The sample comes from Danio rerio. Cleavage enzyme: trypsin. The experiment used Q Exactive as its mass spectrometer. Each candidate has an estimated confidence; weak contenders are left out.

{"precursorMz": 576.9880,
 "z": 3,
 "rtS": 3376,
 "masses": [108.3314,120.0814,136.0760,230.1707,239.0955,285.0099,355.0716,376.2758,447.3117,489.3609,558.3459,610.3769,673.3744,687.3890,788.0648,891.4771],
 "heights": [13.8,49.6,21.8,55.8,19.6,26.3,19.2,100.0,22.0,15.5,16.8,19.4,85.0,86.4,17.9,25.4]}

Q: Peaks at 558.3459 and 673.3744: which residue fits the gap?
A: Gap: 115.0285 | Match: aspartate (D) | Residue mass: 115.0269

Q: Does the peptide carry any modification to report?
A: Yes, this peptide carries a TMT 6/10/11-plex tag on the N-terminus and a TMT 6/10/11-plex tag on K11.

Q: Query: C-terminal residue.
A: Lysine, K.

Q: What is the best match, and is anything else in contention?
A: [+229.1629]-TLNDFAVEYAK[+229.1629]
Match probability: 0.99

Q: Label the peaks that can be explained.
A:
376.2758 → y1
673.3744 → b4
230.1707 → whole tag
120.0814 → F immonium
891.4771 → b6
447.3117 → y2
136.0760 → Y immonium
610.3769 → y3
558.3459 → b3

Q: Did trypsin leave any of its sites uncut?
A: No, none.

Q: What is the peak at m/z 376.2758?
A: That peak, m/z 376.2758, is y1: the last residue (K), charge 1+.

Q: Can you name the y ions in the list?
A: y1, y2 and y3.